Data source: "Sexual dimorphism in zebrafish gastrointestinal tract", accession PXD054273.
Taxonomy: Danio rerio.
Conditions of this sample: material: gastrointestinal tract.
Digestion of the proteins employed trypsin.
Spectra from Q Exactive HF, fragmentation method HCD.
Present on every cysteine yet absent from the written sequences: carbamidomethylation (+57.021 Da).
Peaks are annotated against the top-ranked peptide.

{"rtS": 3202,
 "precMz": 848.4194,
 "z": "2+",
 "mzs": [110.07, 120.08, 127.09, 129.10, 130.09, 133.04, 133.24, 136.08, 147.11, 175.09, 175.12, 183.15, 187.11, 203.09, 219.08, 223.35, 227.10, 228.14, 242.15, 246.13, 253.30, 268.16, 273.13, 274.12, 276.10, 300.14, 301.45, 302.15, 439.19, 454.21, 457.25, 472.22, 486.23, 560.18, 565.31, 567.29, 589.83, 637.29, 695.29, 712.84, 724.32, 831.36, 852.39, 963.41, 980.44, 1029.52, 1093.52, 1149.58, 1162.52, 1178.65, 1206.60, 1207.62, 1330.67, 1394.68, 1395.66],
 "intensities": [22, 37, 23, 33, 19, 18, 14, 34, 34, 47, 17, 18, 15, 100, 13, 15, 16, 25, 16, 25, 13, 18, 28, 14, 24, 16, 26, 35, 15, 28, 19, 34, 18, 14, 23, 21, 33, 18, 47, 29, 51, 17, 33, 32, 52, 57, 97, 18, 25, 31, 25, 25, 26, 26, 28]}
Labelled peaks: 147.11 y1 +K | 637.29 y5 | 724.32 y6 +S | 852.39 y7 +Q | 980.44 y8 +Q | 1093.52 y9 +L | 1206.60 y10 +I | 1394.68 y12 +ST | 203.09 b2 +AM | 302.15 b3 +V | 129.10 y1-H2O | 130.09 y1-NH3 | 963.41 y8-NH3 | 1029.52 y9-CH4SO | 472.22 b5-H2O | 175.09 a2
Peptide call: AMVSTILQQSDM(+15.99)EVK (99%)
Modified residues: oxidation on M12; Molecular formula: C70H122N18O26S2; Theoretical neutral mass: 1694.8219 Da; Backbone bonds with an ion: 9 of 14; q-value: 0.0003; From protein: Carboxypeptidase B (cpb1, F1QJN9); Species: Danio rerio; Neutral mass: 1694.824 Da; Residues the ladder does not order: A1-M2, S4-T5, D11-V14